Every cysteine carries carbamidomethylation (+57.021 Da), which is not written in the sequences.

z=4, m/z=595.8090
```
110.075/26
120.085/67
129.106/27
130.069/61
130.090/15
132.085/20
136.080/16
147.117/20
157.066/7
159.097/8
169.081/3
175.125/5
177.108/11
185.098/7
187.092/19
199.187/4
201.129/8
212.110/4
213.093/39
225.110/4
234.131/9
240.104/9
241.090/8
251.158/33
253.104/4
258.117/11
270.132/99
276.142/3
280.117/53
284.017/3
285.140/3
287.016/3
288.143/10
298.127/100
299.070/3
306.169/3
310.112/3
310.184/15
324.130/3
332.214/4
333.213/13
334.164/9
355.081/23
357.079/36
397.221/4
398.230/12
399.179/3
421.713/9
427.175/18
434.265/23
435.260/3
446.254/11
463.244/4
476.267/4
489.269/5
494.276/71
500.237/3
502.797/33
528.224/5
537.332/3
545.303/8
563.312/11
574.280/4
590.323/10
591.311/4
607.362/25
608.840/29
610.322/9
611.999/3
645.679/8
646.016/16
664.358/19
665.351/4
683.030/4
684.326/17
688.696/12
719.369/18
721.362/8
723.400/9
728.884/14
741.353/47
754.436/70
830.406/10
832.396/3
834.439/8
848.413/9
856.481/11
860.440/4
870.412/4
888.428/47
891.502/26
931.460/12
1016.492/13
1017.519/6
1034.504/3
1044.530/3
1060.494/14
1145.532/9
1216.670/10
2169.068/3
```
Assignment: KGSIFKGFQEPDIHFLPSYK[Acetyl] (confidence 0.50) / [Acetyl]-KGSIFKGFQEPDIHFLPSYK (confidence 0.05)
These differ only in where the modification sits.
Neutral mass: 2379.207 Da
What each peak is for the leading candidate: 610.32 is b_11++, 591.31 is prec-H2O++++

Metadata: Organism(s): Homo sapiens. Protease: trypsin. Acquired with HCD fragmentation.